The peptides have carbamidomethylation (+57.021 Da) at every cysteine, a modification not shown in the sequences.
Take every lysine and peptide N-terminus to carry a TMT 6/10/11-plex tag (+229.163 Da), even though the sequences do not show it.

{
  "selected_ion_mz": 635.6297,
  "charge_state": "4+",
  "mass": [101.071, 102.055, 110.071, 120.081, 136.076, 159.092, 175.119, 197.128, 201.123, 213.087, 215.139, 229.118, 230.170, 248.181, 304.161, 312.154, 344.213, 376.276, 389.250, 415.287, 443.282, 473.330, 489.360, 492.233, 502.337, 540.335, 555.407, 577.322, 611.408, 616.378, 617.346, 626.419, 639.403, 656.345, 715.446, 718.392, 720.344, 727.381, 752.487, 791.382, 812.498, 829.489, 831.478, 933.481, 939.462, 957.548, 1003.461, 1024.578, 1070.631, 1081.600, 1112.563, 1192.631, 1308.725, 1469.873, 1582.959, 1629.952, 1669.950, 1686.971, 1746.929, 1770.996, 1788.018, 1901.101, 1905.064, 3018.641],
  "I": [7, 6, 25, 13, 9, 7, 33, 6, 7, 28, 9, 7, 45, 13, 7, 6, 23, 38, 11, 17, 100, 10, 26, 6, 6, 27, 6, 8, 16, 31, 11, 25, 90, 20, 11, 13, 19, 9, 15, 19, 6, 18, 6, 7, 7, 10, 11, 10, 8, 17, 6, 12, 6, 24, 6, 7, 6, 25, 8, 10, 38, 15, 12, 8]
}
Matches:
* NVPVITGSKDLQNVNITLR (0.99)
Mods: only the fixed ones
Chemical formula: C106[13C]8H197N29[15N]2O33
Intensity explained: 60%
Backbone bonds with an ion: 15 of 18
Peak labels:
* 443.282 = b2
* 639.403 = b4
* 230.170 = cleaved tag
* 1788.018 = y14
* 175.119 = y1
* 616.378 = y5
* 540.335 = b3
* 1686.971 = y13
* 1469.873 = b10
* 344.213 = b1
* 829.489 = y7
* 415.287 = a2
* 611.408 = a4
* 752.487 = b5
* 1901.101 = y15
* 389.250 = y3
* 715.446 = y6
* 617.346 = int(GSKD)
* 1770.996 = y14-NH3
* 957.548 = y8
* 215.139 = int(IT)
* 1070.631 = y9
* 101.071 = immonium Q
* 201.123 = int(DL-CO)
* 229.118 = int(DL)
* 1629.952 = y12
* 502.337 = y4
* 1669.950 = y13-NH3
* 197.128 = int(VP)
* 1582.959 = b11

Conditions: This sample is of Homo sapiens origin. Sample conditions: material: esophageal biopsy; multiplexed: Barrett's esophagus, paired adjacent normal and non-Barrett's control biopsies. enzyme=trypsin. Acquisition instrument: Q Exactive HF-X. The software merged each recognised isotope cluster into one peak at charge 1.